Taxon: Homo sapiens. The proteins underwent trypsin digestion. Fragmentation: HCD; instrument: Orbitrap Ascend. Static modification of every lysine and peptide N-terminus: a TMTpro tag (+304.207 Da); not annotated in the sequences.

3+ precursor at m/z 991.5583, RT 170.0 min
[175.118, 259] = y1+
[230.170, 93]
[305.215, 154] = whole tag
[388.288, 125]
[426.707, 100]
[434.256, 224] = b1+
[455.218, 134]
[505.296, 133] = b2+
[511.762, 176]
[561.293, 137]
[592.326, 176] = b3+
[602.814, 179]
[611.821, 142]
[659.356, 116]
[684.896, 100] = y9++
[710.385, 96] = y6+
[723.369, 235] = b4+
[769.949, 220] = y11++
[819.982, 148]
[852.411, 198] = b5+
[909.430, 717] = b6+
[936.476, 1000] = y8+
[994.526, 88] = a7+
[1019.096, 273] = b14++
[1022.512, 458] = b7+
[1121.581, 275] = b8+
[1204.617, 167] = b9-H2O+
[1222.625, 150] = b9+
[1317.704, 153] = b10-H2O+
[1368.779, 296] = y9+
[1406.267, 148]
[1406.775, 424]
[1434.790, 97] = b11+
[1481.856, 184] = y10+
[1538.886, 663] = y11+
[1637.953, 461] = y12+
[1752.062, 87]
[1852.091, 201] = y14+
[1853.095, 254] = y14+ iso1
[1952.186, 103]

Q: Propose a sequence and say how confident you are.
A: EASMEGIVTIVGLKPETTYAVR
Confidence: near certain

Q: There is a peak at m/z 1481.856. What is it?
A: m/z 1481.856: y10+, the last 10 residues (LKPETTYAVR), charge 1+.

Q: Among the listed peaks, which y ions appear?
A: y1, y6, y8, y9, y10, y11, y12 and y14.